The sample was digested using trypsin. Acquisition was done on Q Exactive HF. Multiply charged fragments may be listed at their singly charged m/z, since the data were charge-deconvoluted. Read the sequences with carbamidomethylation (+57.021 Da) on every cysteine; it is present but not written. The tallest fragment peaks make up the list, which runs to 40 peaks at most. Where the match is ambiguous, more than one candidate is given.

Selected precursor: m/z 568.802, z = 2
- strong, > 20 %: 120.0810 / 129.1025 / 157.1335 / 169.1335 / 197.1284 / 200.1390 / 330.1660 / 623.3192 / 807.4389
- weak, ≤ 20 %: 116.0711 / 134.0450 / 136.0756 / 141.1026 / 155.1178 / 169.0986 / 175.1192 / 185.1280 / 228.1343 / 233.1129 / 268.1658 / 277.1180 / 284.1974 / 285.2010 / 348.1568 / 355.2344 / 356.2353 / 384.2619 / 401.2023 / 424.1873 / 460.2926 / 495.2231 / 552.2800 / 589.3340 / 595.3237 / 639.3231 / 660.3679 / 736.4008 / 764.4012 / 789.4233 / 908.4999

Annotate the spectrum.
y_1 at 134.0450; y_2 at 233.1129; y_3 at 330.1660; y_4 at 401.2023; b_2 at 185.1280; b_4 at 460.2926; b_5 at 589.3340; b_6 at 736.4008; b_7 at 807.4389; b_7-H2O at 789.4233; a_2 at 157.1335; internal AP-CO at 141.1026; internal AP at 169.0986; internal PV-CO at 169.1335; internal PV at 197.1284; internal APV at 268.1658; internal FE at 277.1180; internal EFA at 348.1568; internal FEF at 424.1873; internal FEFA at 495.2231; internal KFEF at 552.2800; immonium F at 120.0810

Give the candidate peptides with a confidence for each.
* AIKFEFAPVD | almost certain, 99%

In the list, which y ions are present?
y1, y2, y3 and y4.

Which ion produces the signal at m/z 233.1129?
Ion: y_2. m/z: 233.1129. Corresponds to the last 2 residues (VD), charge 1+.

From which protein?
Ribulose bisphosphate carboxylase large chain (rbcL, B3TN59), residues 464 to 473; number of other genes with the same peptide: 2.